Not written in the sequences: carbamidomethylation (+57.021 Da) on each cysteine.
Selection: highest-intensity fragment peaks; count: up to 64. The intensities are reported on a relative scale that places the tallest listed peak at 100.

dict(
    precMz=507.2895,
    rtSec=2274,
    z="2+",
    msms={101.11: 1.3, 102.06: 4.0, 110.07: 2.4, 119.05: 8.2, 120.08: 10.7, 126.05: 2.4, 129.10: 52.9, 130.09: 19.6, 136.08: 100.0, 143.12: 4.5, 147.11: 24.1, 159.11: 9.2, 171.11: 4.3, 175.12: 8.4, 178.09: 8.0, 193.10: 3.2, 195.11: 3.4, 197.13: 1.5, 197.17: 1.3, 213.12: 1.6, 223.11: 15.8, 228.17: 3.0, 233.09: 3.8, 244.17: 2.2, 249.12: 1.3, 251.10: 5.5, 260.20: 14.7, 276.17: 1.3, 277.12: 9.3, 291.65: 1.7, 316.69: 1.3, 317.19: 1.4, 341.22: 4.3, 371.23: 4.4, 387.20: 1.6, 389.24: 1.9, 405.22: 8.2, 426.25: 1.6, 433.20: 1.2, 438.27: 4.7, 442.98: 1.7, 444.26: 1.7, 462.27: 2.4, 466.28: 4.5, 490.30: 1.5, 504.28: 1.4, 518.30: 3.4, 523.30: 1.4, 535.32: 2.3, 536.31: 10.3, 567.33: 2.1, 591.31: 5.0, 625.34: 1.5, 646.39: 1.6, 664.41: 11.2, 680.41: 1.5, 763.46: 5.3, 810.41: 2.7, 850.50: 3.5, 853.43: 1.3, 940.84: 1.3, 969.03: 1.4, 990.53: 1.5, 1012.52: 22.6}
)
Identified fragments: 101.11 (Imm-K) | 102.06 (Imm-E) | 120.08 (Imm-F) | 129.10 (y1-H2O) | 130.09 (y1-NH3) | 136.08 (Imm-Y) | 147.11 (y1) | 223.11 (a2) | 228.17 (internal-VK) | 233.09 (b2-H2O) | 249.12 (internal-FE-CO) | 251.10 (b2) | 260.20 (y2) | 276.17 (internal-KF) | 277.12 (internal-FE) | 371.23 (y3-H2O) | 387.20 (internal-KFE-H2O) | 389.24 (y3) | 405.22 (internal-KFE) | 462.27 (internal-SVKF) | 504.28 (internal-VKFE) | 518.30 (y4-H2O) | 536.31 (y4) | 625.34 (b5) | 646.39 (y5-H2O) | 664.41 (y5) | 850.50 (y7)
Match: YSVKFEIK
Probability: 99%
PTMs: none
Theoretical neutral mass: 1012.5593 Da
Precursor error: +5.0 ppm
Intensity explained: 70%
Cleavages seen: 7 of 7

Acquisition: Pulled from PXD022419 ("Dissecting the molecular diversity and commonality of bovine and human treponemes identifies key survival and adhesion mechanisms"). Conditions of this sample: material: cell pellet. The proteins were cleaved with trypsin. Source instrument: Q Exactive.